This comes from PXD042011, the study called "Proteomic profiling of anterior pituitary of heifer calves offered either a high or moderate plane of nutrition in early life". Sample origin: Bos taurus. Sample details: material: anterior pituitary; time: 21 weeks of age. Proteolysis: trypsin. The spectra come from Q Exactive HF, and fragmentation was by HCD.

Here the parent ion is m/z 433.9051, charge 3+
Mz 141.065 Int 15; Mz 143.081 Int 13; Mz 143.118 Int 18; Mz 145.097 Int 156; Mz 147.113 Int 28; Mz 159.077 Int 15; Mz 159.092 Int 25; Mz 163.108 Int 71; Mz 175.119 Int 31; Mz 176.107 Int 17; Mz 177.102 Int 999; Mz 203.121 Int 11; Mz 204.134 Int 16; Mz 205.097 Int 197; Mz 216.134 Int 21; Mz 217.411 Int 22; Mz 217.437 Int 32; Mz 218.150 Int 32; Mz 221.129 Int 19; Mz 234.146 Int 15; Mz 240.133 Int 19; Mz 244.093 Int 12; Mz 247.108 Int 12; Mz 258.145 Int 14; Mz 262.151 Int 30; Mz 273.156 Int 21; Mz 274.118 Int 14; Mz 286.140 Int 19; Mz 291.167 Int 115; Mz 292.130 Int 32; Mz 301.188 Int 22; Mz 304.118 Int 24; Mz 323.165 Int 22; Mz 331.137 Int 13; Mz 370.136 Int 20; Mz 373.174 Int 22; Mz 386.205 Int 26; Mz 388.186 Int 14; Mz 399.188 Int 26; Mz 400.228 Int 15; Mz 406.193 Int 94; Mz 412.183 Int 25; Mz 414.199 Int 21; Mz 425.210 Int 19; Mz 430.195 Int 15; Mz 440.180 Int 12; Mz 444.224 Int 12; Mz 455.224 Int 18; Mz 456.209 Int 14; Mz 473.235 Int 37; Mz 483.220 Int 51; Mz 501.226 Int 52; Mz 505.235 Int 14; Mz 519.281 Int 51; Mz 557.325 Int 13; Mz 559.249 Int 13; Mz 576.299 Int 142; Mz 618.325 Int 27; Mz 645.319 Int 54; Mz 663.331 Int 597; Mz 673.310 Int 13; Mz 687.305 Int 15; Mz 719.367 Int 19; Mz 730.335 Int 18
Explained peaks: y1+ 147.113, y2+ 204.134, y3+ 291.167, y4+ 406.193, y7+ 645.319, y7++ 323.165, y3-H2O+ 273.156, y4-H2O+ 388.186
Peptide: AIGEKRAAPDSGK - fairly confident, 90%
Formula: C54H94N18O19 | Error: -0.6 ppm | Cleavages seen: 5 of 12 | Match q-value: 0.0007 | From protein: TOX high mobility group box family member 3 (TOX3, E1BKT2) | Species: Bos taurus | Precursor neutral mass: 1298.693 Da | Residues whose order the peaks leave open: A1-R6, A7-P9